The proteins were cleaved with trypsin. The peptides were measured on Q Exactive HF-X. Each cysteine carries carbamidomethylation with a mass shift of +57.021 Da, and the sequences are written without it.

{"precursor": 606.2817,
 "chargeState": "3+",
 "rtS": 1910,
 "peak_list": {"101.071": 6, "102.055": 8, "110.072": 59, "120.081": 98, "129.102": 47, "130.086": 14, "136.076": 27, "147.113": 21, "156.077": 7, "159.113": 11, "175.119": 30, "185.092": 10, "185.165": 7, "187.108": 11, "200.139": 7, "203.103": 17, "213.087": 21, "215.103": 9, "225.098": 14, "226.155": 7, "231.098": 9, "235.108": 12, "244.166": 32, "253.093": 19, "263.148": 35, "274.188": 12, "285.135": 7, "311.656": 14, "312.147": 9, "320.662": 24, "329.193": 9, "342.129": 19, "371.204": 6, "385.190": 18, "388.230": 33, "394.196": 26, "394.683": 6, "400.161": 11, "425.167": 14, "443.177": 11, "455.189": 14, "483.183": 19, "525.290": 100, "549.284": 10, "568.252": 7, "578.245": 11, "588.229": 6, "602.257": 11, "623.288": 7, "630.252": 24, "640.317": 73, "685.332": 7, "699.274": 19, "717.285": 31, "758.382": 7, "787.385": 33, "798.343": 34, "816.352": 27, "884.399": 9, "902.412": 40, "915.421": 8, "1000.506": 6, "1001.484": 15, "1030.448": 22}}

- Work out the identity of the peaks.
  175.119: y1 +R | 274.188: y2 +V | 388.230: y3 +N | 525.290: y4 +H | 263.148: y4²⁺ | 640.317: y5 +N[Deamidated] | 320.662: y5²⁺ | 787.385: y6 +F | 394.196: y6²⁺ | 902.412: y7 +D | 1001.484: y8 +V | 231.098: b2 +TE | 483.183: b4 +DH | 630.252: b5 +F | 717.285: b6 +S | 816.352: b7 +V | 915.421: b8 +V | 1030.448: b9 +D | 371.204: y3-NH3 | 623.288: y5-NH3 | 312.147: y5-NH3²⁺ | 884.399: y7-H2O | 213.087: b2-H2O | 699.274: b6-H2O | 798.343: b7-H2O | 203.103: a2 | 455.189: a4 | 602.257: a5 | 159.113: internal SV-CO | 187.108: internal SV | 215.103: internal VD | 225.098: internal DH-CO | 235.108: internal FS | 253.093: internal DH | 285.135: internal HF | 400.161: internal DHF | 102.055: imm E | 110.072: imm H | 120.081: imm F

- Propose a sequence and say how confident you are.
  TEDHFSVVDFN[Deamidated]HNVR
Confidence: high, 99%
Other contenders: nothing close

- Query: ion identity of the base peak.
  m/z 525.290: y4, the last 4 residues (HNVR), charge 1+.

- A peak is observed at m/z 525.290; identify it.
  Peak m/z 525.290 -> y4: the last 4 residues (HNVR), charge 1+.